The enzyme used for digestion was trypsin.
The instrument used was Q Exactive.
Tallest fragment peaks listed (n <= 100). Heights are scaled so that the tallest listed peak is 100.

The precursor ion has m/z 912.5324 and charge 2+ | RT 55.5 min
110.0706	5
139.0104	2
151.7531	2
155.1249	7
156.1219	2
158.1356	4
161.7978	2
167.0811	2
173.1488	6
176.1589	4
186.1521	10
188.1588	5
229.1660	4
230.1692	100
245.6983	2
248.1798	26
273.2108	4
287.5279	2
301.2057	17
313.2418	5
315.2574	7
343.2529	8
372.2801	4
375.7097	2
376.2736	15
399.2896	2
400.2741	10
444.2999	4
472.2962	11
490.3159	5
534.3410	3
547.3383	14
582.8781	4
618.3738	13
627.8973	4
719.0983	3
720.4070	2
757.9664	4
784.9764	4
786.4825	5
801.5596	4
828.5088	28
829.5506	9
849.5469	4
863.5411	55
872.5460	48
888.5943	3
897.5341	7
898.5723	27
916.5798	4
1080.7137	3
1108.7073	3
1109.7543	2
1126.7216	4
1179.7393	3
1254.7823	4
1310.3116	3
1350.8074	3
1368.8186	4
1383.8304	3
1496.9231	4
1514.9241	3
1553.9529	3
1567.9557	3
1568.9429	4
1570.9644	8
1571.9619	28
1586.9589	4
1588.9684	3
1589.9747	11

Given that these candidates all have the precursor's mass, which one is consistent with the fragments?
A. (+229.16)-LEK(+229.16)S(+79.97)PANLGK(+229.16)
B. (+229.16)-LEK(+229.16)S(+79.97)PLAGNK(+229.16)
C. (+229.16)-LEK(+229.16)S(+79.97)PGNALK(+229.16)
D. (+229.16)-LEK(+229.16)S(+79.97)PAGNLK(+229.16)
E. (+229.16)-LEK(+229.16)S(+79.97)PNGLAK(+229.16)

Best fit: B
Matched b and y ions by option: 5 for A, 8 for B, 5 for C, 5 for D and 5 for E.

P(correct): 0.99
Interpreted peaks: 230.1692 is intact tag, 315.2574 is a1, 343.2529 is b1, 376.2736 is y1, 444.2999 is a2, 472.2962 is b2, 490.3159 is y2, 547.3383 is y3, 618.3738 is y4, 627.8973 is y8-H3PO4++, 801.5596 is a3, 828.5088 is y6, 829.5506 is b3, 863.5411 is parent-H3PO4++, 897.5341 is y7-H3PO4, 898.5723 is b4-H3PO4, 1108.7073 is b6-H3PO4, 1179.7393 is b7-H3PO4, 1254.7823 is y8-H3PO4, 1350.8074 is b9-H3PO4, 1383.8304 is y9-H3PO4